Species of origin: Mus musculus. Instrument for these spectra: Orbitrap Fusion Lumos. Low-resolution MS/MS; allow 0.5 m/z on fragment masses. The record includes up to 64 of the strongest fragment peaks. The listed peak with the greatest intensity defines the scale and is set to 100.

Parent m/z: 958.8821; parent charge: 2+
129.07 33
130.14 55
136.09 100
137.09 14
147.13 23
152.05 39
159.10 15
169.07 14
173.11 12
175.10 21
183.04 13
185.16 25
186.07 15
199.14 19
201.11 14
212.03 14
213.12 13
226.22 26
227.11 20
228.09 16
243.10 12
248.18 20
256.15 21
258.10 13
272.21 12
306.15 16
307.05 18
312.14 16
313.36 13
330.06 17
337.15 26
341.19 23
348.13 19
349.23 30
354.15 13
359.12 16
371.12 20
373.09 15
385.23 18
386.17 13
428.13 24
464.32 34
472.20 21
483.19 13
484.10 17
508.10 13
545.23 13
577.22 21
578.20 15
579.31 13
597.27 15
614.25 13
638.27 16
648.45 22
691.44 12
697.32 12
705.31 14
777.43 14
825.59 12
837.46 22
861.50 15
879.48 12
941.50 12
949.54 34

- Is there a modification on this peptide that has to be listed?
  Reportable modification: yes; phosphorylation on S1.

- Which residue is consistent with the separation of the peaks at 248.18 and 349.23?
  The distance between the peaks is 101.05, which fits the residue mass of threonine (T), 101.05.

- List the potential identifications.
  #1 S(ph)WEDNQQGDEALDTTK [99%]

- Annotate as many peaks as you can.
  y1-H2O at 129.07, y1-NH3 at 130.14, y1 at 147.13, immonium W at 159.10, y2 at 248.18, b2-H3PO4 at 256.15, y3 at 349.23, b2 at 354.15, b3-H3PO4 at 385.23, y4 at 464.32, b3 at 483.19, y5 at 577.22, b5-H3PO4 at 614.25, y6 at 648.45, y7 at 777.43, y9 at 949.54

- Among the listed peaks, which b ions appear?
  b2 and b3.

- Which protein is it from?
  Testican-2 (Spock2, Q9ER58), residues 72 to 87.

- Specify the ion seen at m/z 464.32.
  m/z 464.32, ion y4, the last 4 residues (DTTK), charge 1+.

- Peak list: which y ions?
  y1, y2, y3, y4, y5, y6, y7 and y9.